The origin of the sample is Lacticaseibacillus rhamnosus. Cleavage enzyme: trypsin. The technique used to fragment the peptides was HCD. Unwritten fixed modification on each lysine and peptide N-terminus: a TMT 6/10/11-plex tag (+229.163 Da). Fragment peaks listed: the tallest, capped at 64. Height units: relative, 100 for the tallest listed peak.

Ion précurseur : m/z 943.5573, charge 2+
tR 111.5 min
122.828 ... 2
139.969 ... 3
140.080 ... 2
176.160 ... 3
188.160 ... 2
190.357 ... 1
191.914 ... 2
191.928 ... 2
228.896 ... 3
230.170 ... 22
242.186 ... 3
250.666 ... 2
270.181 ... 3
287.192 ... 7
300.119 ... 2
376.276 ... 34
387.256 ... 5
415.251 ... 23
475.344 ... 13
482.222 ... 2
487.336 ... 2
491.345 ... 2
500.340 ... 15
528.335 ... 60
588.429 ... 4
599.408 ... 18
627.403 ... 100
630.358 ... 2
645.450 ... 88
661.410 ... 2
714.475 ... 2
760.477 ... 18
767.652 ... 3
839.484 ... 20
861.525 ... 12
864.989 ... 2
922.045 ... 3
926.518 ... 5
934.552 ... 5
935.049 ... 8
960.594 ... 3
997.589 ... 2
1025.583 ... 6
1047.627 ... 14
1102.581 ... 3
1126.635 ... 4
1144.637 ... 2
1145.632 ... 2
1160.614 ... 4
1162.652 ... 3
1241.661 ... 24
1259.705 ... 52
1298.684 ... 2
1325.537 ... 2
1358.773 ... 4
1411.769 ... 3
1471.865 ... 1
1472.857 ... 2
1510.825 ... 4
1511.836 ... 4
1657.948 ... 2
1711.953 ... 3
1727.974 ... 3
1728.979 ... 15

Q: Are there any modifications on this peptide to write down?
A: Yes. Modification(s): deamidation on N10.

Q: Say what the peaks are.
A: 376.276 [y1 +K], 475.344 [y2 +V], 588.429 [y3 +I], 645.450 [y4 +G], 760.477 [y5 +N[+0.9840]], 861.525 [y6 +T], 960.594 [y7 +V], 1047.627 [y8 +S], 1162.652 [y9 +D], 1259.705 [y10 +P], 630.358 [y10^2+], 1358.773 [y11 +V], 1471.865 [y12 +L], 287.192 [b1 +G], 415.251 [b2 +Q], 528.335 [b3 +L], 627.403 [b4 +V], 839.484 [b6 +PD], 926.518 [b7 +S], 1025.583 [b8 +V], 1126.635 [b9 +T], 1241.661 [b10 +N[+0.9840]], 1298.684 [b11 +G], 1411.769 [b12 +I], 1510.825 [b13 +V], 1144.637 [y9-H2O], 1145.632 [y9-NH3], 387.256 [a2], 500.340 [a3], 599.408 [a4], 997.589 [a8], 934.552 [precursor-H2O^2+], 935.049 [precursor-NH3^2+], 270.181 [GIV internal], 300.119 [PDS internal], 230.170 [whole tag], 1472.857 [y12 13C], 1511.836 [b13 13C]

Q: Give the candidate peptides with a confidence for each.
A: GQLVPDSVTN[+0.9840]GIVK
Confidence: 99%

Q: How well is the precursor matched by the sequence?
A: With a calculated m/z of 943.5536, the error comes to +3.9 ppm.

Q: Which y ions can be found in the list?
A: y1, y2, y3, y4, y5, y6, y7, y8, y9, y10, y11 and y12.

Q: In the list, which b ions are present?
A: b1, b2, b3, b4, b6, b7, b8, b9, b10, b11, b12 and b13.